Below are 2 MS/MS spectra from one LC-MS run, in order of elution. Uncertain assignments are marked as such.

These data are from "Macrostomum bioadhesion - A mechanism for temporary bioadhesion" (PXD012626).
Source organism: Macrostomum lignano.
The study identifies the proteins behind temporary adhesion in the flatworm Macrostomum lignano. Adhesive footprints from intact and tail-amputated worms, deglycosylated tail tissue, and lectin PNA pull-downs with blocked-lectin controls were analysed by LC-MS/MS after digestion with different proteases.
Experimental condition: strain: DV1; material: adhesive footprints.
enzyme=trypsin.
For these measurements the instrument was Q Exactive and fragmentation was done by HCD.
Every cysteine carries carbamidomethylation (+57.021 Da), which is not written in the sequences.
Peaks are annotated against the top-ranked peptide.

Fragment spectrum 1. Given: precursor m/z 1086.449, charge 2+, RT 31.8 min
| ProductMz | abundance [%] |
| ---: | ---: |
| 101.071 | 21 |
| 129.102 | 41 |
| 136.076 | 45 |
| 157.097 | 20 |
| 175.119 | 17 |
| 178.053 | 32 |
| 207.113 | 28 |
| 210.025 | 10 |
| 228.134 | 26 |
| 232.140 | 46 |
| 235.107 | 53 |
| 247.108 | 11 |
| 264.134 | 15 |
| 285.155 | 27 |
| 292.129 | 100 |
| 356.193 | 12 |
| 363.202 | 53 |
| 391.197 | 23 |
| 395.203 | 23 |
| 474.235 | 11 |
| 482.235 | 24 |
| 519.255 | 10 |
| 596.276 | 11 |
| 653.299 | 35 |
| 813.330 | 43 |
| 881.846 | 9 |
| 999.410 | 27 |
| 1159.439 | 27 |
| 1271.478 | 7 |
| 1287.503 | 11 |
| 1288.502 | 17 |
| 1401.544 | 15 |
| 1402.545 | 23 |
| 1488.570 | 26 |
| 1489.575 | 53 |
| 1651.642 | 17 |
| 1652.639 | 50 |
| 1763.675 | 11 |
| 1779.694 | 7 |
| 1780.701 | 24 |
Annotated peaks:
mz,ion
175.119,y(1)+ +R
232.140,y(2)+ +G
395.203,y(3)+ +Y
482.235,y(4)+ +S
596.276,y(5)+ +N
653.299,y(6)+ +G
813.330,y(7)+ +C
999.410,y(8)+ +W
1159.439,y(9)+ +C
1287.503,y(10)+ +Q
1401.544,y(11)+ +N
1488.570,y(12)+ +S
1651.642,y(13)+ +Y
1779.694,y(14)+ +Q
235.107,b(2)+ +YA
292.129,b(3)+ +G
391.197,b(4)+ +V
519.255,b(5)+ +Q
881.846,y(14)-NH3++
207.113,a(2)+
264.134,a(3)+
363.202,a(4)+
129.102,int(GV-CO)
157.097,int(GV)
228.134,int(VQ)
285.155,int(GVQ)
356.193,int(AGVQ)
101.071,immonium Q
136.076,immonium Y
1288.502,y(10)+ isotope
1402.545,y(11)+ isotope
1489.575,y(12)+ isotope
1652.639,y(13)+ isotope
1780.701,y(14)+ isotope
ID: YAGVQYSNQCWCGNSYGR as its M+2 isotope
Conf.: 99%
PTMs: only the fixed ones; Backbone bonds with an ion: 16 of 17; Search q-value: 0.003

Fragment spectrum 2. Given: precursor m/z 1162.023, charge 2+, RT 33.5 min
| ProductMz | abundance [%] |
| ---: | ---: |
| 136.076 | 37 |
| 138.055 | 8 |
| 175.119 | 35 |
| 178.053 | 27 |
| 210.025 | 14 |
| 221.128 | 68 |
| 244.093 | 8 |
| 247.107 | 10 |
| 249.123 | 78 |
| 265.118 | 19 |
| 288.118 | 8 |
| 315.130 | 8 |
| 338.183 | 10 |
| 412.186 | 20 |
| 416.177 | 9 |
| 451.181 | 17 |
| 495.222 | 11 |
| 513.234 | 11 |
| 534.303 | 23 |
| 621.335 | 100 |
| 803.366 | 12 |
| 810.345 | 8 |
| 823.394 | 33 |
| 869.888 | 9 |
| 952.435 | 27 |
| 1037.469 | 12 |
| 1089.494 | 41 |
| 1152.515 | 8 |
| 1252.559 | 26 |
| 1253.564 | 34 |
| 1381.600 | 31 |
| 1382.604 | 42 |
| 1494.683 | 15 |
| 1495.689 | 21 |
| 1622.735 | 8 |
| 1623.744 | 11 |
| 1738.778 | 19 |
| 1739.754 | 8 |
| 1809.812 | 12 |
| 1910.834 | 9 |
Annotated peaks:
mz,ion
175.119,y(1)+ +R
338.183,y(2)+ +Y
534.303,y(4)+ +PV
621.335,y(5)+ +S
823.394,y(7)+ +SD
952.435,y(8)+ +E
1089.494,y(9)+ +H
1252.559,y(10)+ +Y
1381.600,y(11)+ +E
1494.683,y(12)+ +I
869.888,y(14)++ +DQ[Deamidated]
1910.834,y(16)+ +TA
249.123,b(2)+ +TF
412.186,b(3)+ +Y
513.234,b(4)+ +T
803.366,y(13)-H2O++
495.222,b(4)-H2O+
221.128,a(2)+
1152.515,p-H2O++
247.107,int(YT-H2O)
265.118,int(YT)
288.118,int(TAD)
451.181,int(YTAD)
136.076,immonium Y
1253.564,y(10)+ isotope
1382.604,y(11)+ isotope
1495.689,y(12)+ isotope
ID: TFYTADQ[Deamidated]IEYHESDSPVYR as its M+1 isotope
Conf.: 55%
Other candidates: TFYTADQIEYHESDSPVYR as its M+2 isotope (35%)
Deamidation and a 13C precursor both add about 1 Da.